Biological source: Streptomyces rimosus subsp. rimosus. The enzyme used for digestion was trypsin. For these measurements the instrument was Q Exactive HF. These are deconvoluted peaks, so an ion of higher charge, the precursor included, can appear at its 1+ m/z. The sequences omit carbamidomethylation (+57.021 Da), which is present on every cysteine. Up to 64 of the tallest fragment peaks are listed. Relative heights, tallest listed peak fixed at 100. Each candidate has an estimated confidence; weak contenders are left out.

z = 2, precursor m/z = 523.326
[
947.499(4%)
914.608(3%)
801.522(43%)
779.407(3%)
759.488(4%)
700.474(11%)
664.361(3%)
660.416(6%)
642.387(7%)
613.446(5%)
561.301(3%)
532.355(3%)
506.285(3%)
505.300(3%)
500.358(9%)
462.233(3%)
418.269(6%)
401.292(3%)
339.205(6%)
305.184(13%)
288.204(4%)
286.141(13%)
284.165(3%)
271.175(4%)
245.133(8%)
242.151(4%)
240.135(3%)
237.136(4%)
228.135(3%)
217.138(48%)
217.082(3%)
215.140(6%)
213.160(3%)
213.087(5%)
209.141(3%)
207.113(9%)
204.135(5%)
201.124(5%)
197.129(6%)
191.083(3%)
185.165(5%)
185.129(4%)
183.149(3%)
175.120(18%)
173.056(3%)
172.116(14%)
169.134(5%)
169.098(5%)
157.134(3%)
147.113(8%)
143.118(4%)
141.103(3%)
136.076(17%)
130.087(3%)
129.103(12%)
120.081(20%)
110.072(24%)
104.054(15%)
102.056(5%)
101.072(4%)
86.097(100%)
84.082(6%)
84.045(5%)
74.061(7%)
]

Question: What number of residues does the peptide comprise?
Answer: 9 residues.

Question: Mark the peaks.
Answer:
ion	m/z
y1 +R	175.120
y2 +I	288.204
y3 +L	401.292
y4 +V	500.358
y5 +I	613.446
y6 +S	700.474
y7 +T	801.522
y8 +I	914.608
b2 +MI	245.133
y2-NH3	271.175
a2	217.138
internal-IV-CO	185.165
internal-IT-H2O	197.129
internal-SI	201.124
internal-IV	213.160
internal-IT	215.140
imm(T)	74.061
imm(L/I)	86.097
imm(M)	104.054

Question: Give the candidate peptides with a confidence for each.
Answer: MITSIVLIR (prob. 99%)

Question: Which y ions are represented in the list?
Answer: y1, y2, y3, y4, y5, y6, y7 and y8.

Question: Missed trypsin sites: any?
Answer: The peptide contains none.

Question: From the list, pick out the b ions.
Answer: b2.

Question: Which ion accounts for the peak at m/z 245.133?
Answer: The ion at m/z 245.133 is b2, corresponding to the first 2 residues (MI), charge 1+.